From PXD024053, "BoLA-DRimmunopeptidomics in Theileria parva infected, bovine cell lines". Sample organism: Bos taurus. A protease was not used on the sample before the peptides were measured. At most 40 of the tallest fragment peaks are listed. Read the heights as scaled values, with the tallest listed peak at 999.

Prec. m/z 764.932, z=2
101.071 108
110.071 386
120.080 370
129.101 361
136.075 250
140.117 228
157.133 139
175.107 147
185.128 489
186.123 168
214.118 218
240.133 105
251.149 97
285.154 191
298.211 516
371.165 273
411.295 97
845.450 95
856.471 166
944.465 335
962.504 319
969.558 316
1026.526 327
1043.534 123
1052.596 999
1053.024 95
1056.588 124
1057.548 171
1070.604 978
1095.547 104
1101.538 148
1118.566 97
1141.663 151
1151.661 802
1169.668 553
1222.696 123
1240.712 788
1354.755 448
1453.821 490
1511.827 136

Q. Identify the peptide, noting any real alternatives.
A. IALLSDKDLTVANVG
Posterior probability: 0.99
Competing matches: none found

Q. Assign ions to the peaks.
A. 175.107 [y2]; 1118.566 [y11]; 185.128 [b2]; 298.211 [b3]; 411.295 [b4]; 856.471 [b8]; 969.558 [b9]; 1070.604 [b10]; 1169.668 [b11]; 1240.712 [b12]; 1354.755 [b13]; 1453.821 [b14]; 1101.538 [y11-17]; 1052.596 [b10-18]; 1151.661 [b11-18]; 1222.696 [b12-18]; 157.133 [a2]; 186.123 [NV-28 internal]; 214.118 [NV internal]; 285.154 [VAN internal]

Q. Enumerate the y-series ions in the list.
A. y2 and y11.

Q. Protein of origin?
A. Protein phosphatase 1L (PPM1L, A5PJZ2), residues 197 to 211.